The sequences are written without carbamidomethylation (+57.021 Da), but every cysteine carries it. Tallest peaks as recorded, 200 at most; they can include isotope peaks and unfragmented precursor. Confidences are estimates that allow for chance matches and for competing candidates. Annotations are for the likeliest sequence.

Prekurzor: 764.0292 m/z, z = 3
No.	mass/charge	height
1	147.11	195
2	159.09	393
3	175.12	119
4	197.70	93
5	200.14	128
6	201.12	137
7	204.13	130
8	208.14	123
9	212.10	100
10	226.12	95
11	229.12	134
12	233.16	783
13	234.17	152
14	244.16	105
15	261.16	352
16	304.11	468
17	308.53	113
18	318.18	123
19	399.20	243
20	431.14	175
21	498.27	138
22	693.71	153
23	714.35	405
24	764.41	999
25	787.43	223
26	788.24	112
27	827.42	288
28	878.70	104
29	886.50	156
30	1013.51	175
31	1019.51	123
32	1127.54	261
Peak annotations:
m/z 147.11: y1
m/z 159.09: W immonium
m/z 201.12: int LS
m/z 233.16: a2
m/z 234.17: a2 M+1
m/z 261.16: b2
m/z 318.18: b3
m/z 399.20: y3
m/z 498.27: y4
m/z 714.35: y6
m/z 827.42: y7
m/z 1013.51: y8
m/z 1127.54: y9
Best candidate: IFGEDEVELMNWLSEVHDK
Estimated probability: 0.99
Close rivals: none
Mods: none
Theoretical neutral mass: 2289.0623 Da
Matched intensity: 50%
Protein: Dystonin (DST, A0AAA9SCC2)
Residues: 5696-5714
Order not fixed by the main ion series: I1-F2, E4-M10, S14-E15, H17-D18

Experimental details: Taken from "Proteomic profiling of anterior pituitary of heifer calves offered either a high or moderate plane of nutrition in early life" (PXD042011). Sampled organism(s): Bos taurus. The sample: material: anterior pituitary; time: 21 weeks of age. Proteolysis: trypsin. Precursors were fragmented using HCD; instrument: Q Exactive HF.